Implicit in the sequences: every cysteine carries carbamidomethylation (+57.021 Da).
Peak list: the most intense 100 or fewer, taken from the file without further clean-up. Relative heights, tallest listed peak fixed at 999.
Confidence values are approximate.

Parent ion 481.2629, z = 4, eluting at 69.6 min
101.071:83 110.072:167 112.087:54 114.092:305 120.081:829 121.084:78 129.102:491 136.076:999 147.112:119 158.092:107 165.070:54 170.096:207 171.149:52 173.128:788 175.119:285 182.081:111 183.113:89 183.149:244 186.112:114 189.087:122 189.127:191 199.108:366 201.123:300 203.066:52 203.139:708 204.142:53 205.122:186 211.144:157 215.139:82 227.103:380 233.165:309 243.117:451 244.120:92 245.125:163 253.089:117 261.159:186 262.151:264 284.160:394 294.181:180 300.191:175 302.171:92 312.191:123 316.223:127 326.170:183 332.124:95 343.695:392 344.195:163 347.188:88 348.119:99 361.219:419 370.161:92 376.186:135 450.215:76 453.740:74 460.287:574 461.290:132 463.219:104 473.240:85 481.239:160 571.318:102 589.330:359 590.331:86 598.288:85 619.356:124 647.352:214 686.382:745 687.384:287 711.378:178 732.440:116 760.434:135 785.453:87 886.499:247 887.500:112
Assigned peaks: 175.12: y1 +R | 262.15: y2 +S | 361.22: y3 +V | 460.29: y4 +V | 589.33: y5 +E | 686.38: y6 +P | 343.70: y6++ | 785.45: y7 +V | 886.50: y8 +T | 261.16: b2 +LF | 376.19: b3 +D | 463.22: b4 +S | 158.09: y1-NH3 | 245.13: y2-NH3 | 571.32: y5-H2O | 233.17: a2 | 173.13: internal TV-CO | 183.11: internal TV-H2O | 183.15: internal PI-CO | 199.11: internal PE-CO | 201.12: internal TV | 203.07: internal DS | 211.14: internal PI | 215.14: internal IT | 227.10: internal PE | 284.16: internal TVT-H2O | 294.18: internal PIT-H2O | 300.19: internal VTV | 302.17: internal TVT | 312.19: internal PIT | 326.17: internal VPE | 112.09: immonium R-NH3 | 120.08: immonium F | 136.08: immonium Y | 121.08: immonium F M+1 | 344.20: y6++ M+1 | 461.29: y4 M+1 | 590.33: y5 M+1 | 687.38: y6 M+1 | 887.50: y8 M+1
Sequence: LFDSYPITVTVPEVVSR
Confidence: 0.99
Other contenders: -
Chemical formula: C89H140N20O27
Error: +1.5 ppm
Share of listed intensity explained: 67%

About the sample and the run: Sample source (organism): Equus caballus. Recorded for this sample: material: synovial fluid; extract: ProteoMiner depleted. Proteins were digested with trypsin. Measurements were performed with Q Exactive as the instrument.